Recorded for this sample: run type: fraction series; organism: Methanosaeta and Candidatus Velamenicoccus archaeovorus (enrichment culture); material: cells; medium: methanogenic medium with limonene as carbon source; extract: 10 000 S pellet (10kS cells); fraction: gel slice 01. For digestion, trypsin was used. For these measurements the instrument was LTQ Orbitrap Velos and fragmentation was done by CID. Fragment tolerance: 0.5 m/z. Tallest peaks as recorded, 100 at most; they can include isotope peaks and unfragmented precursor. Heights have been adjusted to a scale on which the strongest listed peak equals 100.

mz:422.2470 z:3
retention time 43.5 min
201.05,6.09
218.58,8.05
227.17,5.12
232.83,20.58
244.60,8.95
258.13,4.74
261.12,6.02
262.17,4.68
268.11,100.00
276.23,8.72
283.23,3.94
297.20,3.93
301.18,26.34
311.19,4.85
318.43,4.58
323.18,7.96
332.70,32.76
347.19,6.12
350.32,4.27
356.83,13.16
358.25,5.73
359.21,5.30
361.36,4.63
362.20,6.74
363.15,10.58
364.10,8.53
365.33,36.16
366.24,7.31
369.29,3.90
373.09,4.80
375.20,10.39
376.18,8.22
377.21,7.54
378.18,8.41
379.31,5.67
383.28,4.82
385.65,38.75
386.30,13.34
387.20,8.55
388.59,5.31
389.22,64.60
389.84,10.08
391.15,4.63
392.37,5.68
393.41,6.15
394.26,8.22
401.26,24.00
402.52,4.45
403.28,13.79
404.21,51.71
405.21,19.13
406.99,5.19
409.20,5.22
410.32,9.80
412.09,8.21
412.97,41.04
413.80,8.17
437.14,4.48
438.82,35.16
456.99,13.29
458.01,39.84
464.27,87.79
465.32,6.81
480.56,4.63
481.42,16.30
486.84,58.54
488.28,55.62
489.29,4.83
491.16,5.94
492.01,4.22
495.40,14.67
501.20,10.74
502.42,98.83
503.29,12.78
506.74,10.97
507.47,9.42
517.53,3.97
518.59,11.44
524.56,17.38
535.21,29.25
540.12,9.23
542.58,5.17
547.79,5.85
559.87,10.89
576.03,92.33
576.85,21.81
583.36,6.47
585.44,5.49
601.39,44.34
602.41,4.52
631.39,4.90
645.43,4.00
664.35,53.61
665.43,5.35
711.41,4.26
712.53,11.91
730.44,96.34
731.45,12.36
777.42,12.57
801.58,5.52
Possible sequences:
1) HVQVAEIVLEK | 99%
Elemental formula: C57H97N15O17; Monoisotopic mass: 1263.7187 Da; Matched intensity: 44%; Bond coverage: 7 of 10; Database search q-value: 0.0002; Observed mass: 1263.719 Da
Matched peaks: b5++ 268.11 | y6 730.44 | b4 464.27 | y3 389.22 | y4 488.28 | b6 664.35 | y5 601.39 | b8++ 438.82 | b6++ 332.70 | b5 535.21 | y5++ 301.18 | y7++ 401.26 | b4++ 232.83 | b9++ 495.40 | b7 777.42 | y6 iso1 731.45 | b10++ 559.87 | y2 276.23 | b4 iso1 465.32 | b3-H2O 347.19 | b6 iso1 665.43 | y4 iso1 489.29 | y2-H2O 258.13 | y5 iso1 602.41